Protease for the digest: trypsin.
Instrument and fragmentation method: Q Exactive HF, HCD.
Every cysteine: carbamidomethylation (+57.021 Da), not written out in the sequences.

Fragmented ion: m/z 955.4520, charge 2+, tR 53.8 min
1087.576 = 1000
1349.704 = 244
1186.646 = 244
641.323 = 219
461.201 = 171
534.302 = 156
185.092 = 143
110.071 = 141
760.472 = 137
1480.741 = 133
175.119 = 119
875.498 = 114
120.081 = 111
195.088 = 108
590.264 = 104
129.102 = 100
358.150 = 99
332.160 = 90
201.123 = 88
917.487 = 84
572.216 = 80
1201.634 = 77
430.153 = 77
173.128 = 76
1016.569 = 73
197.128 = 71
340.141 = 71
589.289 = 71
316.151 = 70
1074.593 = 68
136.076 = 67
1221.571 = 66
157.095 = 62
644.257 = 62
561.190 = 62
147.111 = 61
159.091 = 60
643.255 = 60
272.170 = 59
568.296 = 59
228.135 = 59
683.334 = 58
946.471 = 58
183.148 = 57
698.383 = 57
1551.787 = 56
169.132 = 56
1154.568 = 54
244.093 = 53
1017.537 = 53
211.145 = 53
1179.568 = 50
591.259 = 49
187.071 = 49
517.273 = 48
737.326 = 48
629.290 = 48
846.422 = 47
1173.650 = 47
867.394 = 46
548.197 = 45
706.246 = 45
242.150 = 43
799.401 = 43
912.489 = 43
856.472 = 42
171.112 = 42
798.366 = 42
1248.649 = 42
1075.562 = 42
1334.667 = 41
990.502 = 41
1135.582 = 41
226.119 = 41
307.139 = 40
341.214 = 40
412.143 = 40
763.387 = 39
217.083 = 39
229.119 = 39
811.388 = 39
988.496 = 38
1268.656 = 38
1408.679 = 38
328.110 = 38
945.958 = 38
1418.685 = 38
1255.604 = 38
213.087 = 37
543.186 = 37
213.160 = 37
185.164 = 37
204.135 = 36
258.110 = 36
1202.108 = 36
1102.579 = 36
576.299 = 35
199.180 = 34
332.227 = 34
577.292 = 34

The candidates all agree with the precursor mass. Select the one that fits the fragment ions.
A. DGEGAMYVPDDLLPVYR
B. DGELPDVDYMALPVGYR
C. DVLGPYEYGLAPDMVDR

A, which is DGEGAMYVPDDLLPVYR. Counting the matched b and y ions gives 11 for A, 1 for B and 1 for C.

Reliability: 0.99
Fragment annotation: 136.076 (immonium Y), 175.119 (y1), 244.093 (int GEG), 258.110 (int EGA), 328.110 (int PDD), 412.143 (b5-H2O), 430.153 (b5), 517.273 (y4-NH3), 534.302 (y4), 543.186 (b6-H2O), 561.190 (b6), 706.246 (b7-H2O), 760.472 (y6), 875.498 (y7), 1087.576 (y9), 1186.646 (y10), 1349.704 (y11), 1480.741 (y12), 1551.787 (y13)